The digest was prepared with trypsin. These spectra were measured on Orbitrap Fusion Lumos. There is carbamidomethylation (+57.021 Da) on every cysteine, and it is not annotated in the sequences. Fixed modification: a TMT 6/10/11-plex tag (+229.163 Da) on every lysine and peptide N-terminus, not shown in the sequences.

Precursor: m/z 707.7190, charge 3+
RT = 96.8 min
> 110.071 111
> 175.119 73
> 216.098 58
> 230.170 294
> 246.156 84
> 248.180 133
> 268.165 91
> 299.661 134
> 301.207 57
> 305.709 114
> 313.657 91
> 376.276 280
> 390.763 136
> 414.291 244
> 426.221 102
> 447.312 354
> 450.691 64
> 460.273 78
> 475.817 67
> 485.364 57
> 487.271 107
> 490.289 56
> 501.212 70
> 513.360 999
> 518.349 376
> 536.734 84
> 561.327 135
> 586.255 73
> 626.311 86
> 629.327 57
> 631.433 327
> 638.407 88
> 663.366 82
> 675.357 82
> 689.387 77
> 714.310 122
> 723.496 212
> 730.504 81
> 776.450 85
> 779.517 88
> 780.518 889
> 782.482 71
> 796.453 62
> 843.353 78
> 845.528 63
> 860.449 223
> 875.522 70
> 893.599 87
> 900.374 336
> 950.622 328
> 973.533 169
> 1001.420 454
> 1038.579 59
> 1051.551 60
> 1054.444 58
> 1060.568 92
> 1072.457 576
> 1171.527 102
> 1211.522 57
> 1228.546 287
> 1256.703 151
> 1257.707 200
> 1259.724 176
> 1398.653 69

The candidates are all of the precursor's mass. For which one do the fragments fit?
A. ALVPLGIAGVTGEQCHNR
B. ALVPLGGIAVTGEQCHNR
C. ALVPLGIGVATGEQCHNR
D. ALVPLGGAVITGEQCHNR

ALVPLGIGVATGEQCHNR, option C.

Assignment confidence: high
What each peak is: y1 175.119 | y3 426.221 | y4 586.255 | y5 714.310 | y6 843.353 | y7 900.374 | y7 2+ 450.691 | y8 1001.420 | y8 2+ 501.212 | y9 1072.457 | y9 2+ 536.734 | y10 1171.527 | y11 1228.546 | y13 1398.653 | b1 301.207 | b2 414.291 | b3 513.360 | b5 723.496 | b6 780.518 | b7 893.599 | b8 950.622 | y9-H2O 1054.444 | y11-NH3 1211.522 | a3 485.364 | int(PLG) 268.165 | imm H 110.071 | cleaved tag 230.170